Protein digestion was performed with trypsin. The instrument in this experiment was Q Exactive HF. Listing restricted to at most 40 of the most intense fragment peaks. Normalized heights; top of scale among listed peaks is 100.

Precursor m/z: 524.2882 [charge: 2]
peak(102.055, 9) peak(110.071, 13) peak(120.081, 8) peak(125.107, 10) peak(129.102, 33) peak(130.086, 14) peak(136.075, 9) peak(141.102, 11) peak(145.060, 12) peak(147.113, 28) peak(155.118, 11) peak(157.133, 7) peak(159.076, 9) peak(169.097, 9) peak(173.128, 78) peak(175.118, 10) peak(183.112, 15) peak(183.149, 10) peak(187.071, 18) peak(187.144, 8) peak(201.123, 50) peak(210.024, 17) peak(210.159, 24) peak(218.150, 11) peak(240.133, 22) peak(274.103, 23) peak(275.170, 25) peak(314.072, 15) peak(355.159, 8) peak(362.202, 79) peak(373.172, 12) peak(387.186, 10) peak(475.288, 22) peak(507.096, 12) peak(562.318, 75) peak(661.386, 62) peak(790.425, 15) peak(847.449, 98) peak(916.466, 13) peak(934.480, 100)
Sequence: LSGEVSISGAK 99%
Elemental formula: C44H78N12O17
Explained intensity: 82%
Interpreted peaks: 102.055 [imm E] | 129.102 [y1-18] | 130.086 [y1-17] | 145.060 [internal SG] | 147.113 [y1] | 159.076 [internal GE-28] | 173.128 [a2] | 183.112 [b2-18] | 187.071 [internal GE] | 201.123 [b2] | 218.150 [y2] | 240.133 [b3-18] | 274.103 [internal SGE] | 275.170 [y3] | 362.202 [y4] | 373.172 [internal SGEV] | 387.186 [b4] | 475.288 [y5] | 562.318 [y6] | 661.386 [y7] | 790.425 [y8] | 847.449 [y9] | 916.466 [y10-18] | 934.480 [y10]